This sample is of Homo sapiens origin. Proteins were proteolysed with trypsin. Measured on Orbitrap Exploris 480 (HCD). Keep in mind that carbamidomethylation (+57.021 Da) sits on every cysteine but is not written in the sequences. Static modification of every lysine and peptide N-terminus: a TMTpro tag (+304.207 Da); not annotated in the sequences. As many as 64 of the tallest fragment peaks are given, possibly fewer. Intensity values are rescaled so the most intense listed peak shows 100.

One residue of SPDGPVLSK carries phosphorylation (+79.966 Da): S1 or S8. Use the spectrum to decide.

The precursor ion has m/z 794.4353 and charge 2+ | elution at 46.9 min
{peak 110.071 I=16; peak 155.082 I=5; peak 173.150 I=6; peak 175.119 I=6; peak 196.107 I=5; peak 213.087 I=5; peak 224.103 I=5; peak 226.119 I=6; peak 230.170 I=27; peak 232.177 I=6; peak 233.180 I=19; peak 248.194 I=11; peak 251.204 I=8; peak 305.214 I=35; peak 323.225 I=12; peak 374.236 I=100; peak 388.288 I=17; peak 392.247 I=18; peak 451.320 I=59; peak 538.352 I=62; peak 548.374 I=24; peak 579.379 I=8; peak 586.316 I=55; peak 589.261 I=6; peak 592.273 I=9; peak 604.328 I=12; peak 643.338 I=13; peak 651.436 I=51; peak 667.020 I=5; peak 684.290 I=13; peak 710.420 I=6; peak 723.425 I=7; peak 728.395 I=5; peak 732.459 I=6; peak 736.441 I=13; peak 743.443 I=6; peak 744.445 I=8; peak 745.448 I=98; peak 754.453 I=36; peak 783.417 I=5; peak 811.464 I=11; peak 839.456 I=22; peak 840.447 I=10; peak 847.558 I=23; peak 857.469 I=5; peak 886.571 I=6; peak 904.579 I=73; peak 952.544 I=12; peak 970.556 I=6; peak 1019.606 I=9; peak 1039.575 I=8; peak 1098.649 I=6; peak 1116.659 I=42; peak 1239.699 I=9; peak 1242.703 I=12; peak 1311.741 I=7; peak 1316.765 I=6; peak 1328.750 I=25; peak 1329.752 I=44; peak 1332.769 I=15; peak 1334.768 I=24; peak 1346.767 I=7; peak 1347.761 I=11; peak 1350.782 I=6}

The site is S1, and the peptide is written S(+79.97)PDGPVLSK. Compatible with y2 at 538.352, y3 at 651.436 and y6 at 904.579: S1. Not compatible: S8.

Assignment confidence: firm, 99%
Peak annotations:
- int GP, 155.082
- int PD, 213.087
- tag ion, 305.214
- y1, 451.320
- y2, 538.352
- b3-H3PO4, 586.316
- b4-H3PO4, 643.338
- y3, 651.436
- b3, 684.290
- prec-H3PO4^2, 745.448
- b6-H3PO4, 839.456
- y5, 847.558
- y6-H2O, 886.571
- y6, 904.579
- b7-H3PO4, 952.544
- y7, 1019.606
- b8-H3PO4, 1039.575
- y8-H2O, 1098.649
- y8, 1116.659